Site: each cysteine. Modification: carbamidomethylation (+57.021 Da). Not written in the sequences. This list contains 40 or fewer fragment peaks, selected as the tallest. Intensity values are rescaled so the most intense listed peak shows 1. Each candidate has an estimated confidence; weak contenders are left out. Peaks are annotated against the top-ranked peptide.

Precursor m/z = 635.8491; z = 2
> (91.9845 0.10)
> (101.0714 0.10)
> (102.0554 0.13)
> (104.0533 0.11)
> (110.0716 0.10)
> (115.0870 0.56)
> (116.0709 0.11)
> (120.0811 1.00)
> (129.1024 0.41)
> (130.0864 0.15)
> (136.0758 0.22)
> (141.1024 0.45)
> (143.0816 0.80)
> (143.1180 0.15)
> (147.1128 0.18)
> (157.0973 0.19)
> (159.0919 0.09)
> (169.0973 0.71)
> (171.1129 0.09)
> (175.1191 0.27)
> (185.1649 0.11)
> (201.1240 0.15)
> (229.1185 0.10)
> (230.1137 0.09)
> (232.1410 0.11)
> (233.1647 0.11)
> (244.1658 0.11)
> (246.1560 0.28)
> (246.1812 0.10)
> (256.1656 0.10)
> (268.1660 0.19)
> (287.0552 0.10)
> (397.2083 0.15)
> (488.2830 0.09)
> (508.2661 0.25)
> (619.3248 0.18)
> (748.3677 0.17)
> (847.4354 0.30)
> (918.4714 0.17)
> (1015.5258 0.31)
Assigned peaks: 102.0554 Imm-E, 104.0533 Imm-M, 115.0870 a1+, 143.0816 b1+, 175.1191 y1+, 246.1560 y2+, 256.1656 b2+, 268.1660 int(PAV), 397.2083 int(PAVE), 488.2830 y4+, 508.2661 y9++, 619.3248 y5+, 748.3677 y6+, 847.4354 y7+, 918.4714 y8+, 1015.5258 y9+
Proposed sequence: (carb)-VLPAVEMLEAR
P(correct): 0.85
Chemical formula: C55H95N15O17S; Monoisotopic mass: 1269.6751 Da; Matched intensity: 45%; Bonds covered: 9 of 10; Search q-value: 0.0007; Protein match: Phosphoglycerate kinase (pgk, A0ABD4QZ19); Residues: 374-384; Protein's organism: Vibrio anguillarum; Stretches of unproven order: L8-E9

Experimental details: Material from Vibrio anguillarum was analysed. The proteins had been digested by trypsin. These are HCD spectra acquired on Q Exactive.